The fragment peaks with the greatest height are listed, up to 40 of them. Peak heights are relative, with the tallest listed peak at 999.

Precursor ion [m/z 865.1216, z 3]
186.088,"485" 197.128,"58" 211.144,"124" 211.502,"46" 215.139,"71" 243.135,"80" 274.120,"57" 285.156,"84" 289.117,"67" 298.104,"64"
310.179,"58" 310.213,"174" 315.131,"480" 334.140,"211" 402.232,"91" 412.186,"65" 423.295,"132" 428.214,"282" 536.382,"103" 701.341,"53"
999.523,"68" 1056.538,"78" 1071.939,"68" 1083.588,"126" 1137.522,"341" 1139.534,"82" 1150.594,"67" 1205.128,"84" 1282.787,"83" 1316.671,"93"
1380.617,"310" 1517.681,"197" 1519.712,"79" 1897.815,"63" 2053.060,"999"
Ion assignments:
y2 +YK: 310.179
y9: 1137.522
y11 +GW: 1380.617
y12 +H: 1517.681
y17: 2053.060
y18++ +I: 1083.588
b2 +GQ: 186.088
b3 +E: 315.131
b4 +I: 428.214
b3-NH3: 298.104
internal-IP: 211.144
internal-EI-CO: 215.139
internal-EI: 243.135
internal-PIV: 310.213
internal-IPIV: 423.295
internal-PIVLI: 536.382
Best hit: GQEIIPIVLIHGWPGSYFEFYK - 0.90
Mods: none
Elemental formula: C128H181N27O31
Mass error: +0.5 ppm
Matched intensity: 73%
Backbone bonds with an ion: 8 of 21
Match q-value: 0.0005
Protein: microsomal epoxide hydrolase (NEMVEDRAFT_v1g141685, A7T1E2)
Organism: Nematostella vectensis
Measured neutral mass: 2592.343 Da
Residues whose order the peaks leave open: G1-Q2, P6-I10, G12-W13, P14-F20, Y21-K22

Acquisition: Species of origin: Nematostella vectensis. The digestion used trypsin. The mass spectrometer used for acquisition was Q Exactive. Multiply charged fragments may be listed at their singly charged m/z, since the data were charge-deconvoluted.